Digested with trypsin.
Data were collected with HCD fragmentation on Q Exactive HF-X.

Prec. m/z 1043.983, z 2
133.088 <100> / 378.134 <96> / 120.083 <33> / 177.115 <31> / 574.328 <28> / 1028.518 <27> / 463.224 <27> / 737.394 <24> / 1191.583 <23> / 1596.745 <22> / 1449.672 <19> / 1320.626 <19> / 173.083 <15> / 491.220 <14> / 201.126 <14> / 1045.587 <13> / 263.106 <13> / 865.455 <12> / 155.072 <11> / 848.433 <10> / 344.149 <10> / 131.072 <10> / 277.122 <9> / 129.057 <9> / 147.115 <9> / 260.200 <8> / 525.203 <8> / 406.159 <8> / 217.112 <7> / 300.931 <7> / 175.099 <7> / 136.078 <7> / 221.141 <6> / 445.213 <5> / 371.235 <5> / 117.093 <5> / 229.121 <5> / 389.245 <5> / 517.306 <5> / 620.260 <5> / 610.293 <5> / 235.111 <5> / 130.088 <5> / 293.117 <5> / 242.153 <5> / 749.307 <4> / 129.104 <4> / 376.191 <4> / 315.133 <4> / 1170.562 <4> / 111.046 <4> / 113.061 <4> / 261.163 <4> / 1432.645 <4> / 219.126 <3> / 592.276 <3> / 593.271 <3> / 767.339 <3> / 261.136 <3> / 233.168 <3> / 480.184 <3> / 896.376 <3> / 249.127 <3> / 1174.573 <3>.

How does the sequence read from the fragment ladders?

Converting the precursor at m/z 1043.983 (2+) to neutral mass gives 2085.951 Da.

y series | from C-terminus | start H2O + H+ (19.018):
y1 147.115: +128.097 = K
y2 260.200: +113.085 = L/I
y3 389.245: +129.045 = E
y4 517.306: +128.061 = Q
y5 574.328: +57.022 = G
y6 737.394: +163.066 = Y
y7 865.455: +128.061 = Q
y8 1028.518: +163.063 = Y
y9 1191.583: +163.065 = Y
y10 1320.626: +129.043 = E
y11 1449.672: +129.046 = E
y12 1596.745: +147.073 = F
Remainder from the last y ion to MH+: 490.21 = a gap of unknown composition

b series, N-terminal residue first, counted from a proton (1.007):
b2 263.106: +262.099 = a gap consistent with D + F, or M + M
b3 378.134: +115.028 = D
b4 491.220: +113.086 = L/I
b6 767.339: +276.119 = a gap consistent with E + F
b7 896.376: +129.037 = E

These steps get as far as <262.099>DLFEEYYQYGQELK, leaving the gaps open. Read L as L or I.

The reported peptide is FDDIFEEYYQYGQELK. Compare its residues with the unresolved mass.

FD accounts for the 262.099 gap (calc. 262.095).
Calculated mass 2085.921 Da; observed 2085.951 Da.

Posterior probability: 99%
Peak assignments: [(120.083, "immonium F"), (129.104, "y1-H2O"), (130.088, "y1-NH3"), (136.078, "immonium Y"), (147.115, "y1"), (201.126, "internal DI-CO"), (229.121, "internal DI"), (233.168, "internal IF-CO"), (235.111, "a2"), (249.127, "internal FE-CO"), (260.200, "y2"), (261.163, "internal IF"), (263.106, "b2"), (277.122, "internal FE"), (293.117, "internal EY"), (315.133, "internal GQE"), (344.149, "internal DDI"), (371.235, "y3-H2O"), (376.191, "internal DIF"), (378.134, "b3"), (389.245, "y3"), (463.224, "a4"), (491.220, "b4"), (517.306, "y4"), (574.328, "y5"), (737.394, "y6"), (767.339, "b6"), (848.433, "y7-NH3"), (865.455, "y7"), (896.376, "b7"), (1028.518, "y8"), (1191.583, "y9"), (1320.626, "y10"), (1432.645, "y11-NH3"), (1449.672, "y11"), (1596.745, "y12")]